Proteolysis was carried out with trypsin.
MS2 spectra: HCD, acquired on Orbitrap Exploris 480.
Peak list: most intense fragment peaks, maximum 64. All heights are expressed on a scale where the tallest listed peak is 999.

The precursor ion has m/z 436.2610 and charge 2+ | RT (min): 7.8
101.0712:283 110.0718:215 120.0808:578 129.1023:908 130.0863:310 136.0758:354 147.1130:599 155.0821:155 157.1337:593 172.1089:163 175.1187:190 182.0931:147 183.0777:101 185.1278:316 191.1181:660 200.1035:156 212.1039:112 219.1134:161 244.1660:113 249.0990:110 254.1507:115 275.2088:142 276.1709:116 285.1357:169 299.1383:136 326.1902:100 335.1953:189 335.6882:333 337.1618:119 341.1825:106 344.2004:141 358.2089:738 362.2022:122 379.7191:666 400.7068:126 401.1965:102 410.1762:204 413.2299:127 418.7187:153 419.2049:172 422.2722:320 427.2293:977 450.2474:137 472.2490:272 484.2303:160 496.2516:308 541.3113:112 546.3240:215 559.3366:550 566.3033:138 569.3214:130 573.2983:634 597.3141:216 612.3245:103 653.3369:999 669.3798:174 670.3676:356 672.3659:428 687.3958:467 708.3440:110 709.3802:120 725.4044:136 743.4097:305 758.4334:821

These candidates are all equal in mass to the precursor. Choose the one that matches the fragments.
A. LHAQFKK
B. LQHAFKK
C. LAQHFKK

C fits best. b and y ions matched: 8 for A, 8 for B and 12 for C.

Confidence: very strong
Matched peaks: 147.1130 (y1), 275.2088 (y2), 422.2722 (y3), 559.3366 (y4), 687.3958 (y5), 344.2004 (y5++), 758.4334 (y6), 379.7191 (y6++), 185.1278 (b2), 450.2474 (b4), 597.3141 (b5), 725.4044 (b6), 129.1023 (y1-H2O), 130.0863 (y1-NH3), 670.3676 (y5-NH3), 335.6882 (y5-NH3++), 157.1337 (a2), 569.3214 (a5), 337.1618 (int AQH), 413.2299 (int HFK), 484.2303 (int AQHF), 101.0712 (imm(Q)), 110.0718 (imm(H)), 120.0808 (imm(F))